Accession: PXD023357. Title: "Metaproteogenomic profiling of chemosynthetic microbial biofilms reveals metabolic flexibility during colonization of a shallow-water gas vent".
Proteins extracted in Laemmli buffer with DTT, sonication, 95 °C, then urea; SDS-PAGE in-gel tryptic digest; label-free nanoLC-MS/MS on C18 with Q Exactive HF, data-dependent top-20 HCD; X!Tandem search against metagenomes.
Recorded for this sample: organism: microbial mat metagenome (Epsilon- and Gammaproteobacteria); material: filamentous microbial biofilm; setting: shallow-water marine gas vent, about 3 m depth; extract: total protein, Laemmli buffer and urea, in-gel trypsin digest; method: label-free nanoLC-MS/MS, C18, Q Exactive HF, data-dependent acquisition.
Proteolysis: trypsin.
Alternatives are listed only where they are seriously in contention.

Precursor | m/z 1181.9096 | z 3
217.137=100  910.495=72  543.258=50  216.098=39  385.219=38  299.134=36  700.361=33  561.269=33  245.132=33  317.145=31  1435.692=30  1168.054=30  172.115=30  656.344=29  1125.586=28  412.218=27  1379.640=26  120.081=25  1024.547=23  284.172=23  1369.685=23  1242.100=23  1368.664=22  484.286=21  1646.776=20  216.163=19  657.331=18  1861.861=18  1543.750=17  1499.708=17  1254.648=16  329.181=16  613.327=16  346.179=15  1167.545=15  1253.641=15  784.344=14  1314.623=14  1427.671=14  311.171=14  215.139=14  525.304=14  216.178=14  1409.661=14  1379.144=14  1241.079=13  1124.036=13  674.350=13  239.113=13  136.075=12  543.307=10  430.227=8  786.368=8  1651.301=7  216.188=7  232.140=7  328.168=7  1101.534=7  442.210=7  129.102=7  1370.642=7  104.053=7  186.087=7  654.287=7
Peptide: MITNTILEFFSSGQLSQFMDQTNPLSEVTHK (0.99)
PTMs: none
Elemental formula: C156H243N39O51S2
Error: +0.2 ppm
Explained intensity: 81%
Backbone bonds with an ion: 22 of 30
Measured neutral mass: 3542.707 Da
Residues whose order the peaks leave open: M1-I2, N4-T5, S12-L15, S16-Q17, P24-L25, H30-K31
Peak assignments: [(104.053, "imm(M)"), (120.081, "imm(F)"), (129.102, "y1-H2O"), (186.087, "int. GQ"), (215.139, "int. IT"), (216.098, "int. TN"), (217.137, "a2"), (239.113, "int. TH"), (245.132, "b2"), (284.172, "y2"), (299.134, "int. TNT-H2O"), (311.171, "int. ITN-H2O"), (317.145, "int. TNT"), (328.168, "b3-H2O"), (329.181, "int. ITN"), (346.179, "b3"), (385.219, "y3"), (412.218, "int. NPLS"), (430.227, "int. ITNT"), (442.210, "b4-H2O"), (484.286, "y4"), (543.258, "b5-H2O"), (561.269, "b5"), (613.327, "y5"), (656.344, "b6-H2O"), (657.331, "b6-NH3"), (674.350, "b6"), (700.361, "y6"), (910.495, "y8"), (1024.547, "y9"), (1124.036, "y20++"), (1125.586, "y10"), (1167.545, "y21++"), (1168.054, "y21++ 13C"), (1241.079, "y22++"), (1253.641, "y11"), (1254.648, "y11 13C"), (1314.623, "y23++"), (1368.664, "y12"), (1370.642, "y24-NH3++"), (1379.144, "y24++"), (1379.640, "y24++ 13C"), (1435.692, "y25++"), (1499.708, "y13"), (1646.776, "y14"), (1861.861, "y16")]